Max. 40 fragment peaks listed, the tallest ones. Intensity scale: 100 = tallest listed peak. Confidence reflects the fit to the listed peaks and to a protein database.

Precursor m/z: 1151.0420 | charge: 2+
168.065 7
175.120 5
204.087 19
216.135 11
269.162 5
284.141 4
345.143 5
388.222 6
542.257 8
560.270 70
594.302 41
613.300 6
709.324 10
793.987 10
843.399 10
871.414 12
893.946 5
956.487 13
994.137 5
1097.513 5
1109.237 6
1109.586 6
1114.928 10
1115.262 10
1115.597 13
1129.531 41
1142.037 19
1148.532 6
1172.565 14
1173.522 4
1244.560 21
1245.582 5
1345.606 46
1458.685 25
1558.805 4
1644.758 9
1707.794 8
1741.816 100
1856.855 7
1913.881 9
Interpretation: SKATGDPWLTDGSYLDGSGFAR
How sure: 99%
PTMs: none | Formula: C101H149N27O35 | Share of listed intensity explained: 82% | Backbone bonds with an ion: 12 of 21 | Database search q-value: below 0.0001 | Measured neutral mass: 2300.069 Da
Fragment ions: y1 = 175.120, y6 = 594.302, y7 = 709.324, y11 = 1129.531, y12 = 1244.560, y13 = 1345.606, y14 = 1458.685, y15 = 1644.758, y16 = 1741.816, y16++ = 871.414, y17 = 1856.855, y18 = 1913.881, b2 = 216.135, b4 = 388.222, b6 = 560.270, b8 = 843.399, b9 = 956.487, b11 = 1172.565, b16 = 1707.794, b3-H2O = 269.162, b6-H2O = 542.257, parent-H2O++ = 1142.037, internal PW = 284.141, internal ATGD = 345.143, internal PWLTD = 613.300, y12 13C = 1245.582

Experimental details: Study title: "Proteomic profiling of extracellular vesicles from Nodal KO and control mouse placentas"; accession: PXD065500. Source species: Mus musculus. Conditions of this sample: material: placental extracellular vesicles; time: embryonic day 10.5; extract: size exclusion chromatography EVs, gel band. Enzymatic digestion was performed using trypsin. The peptides were measured on Orbitrap Fusion.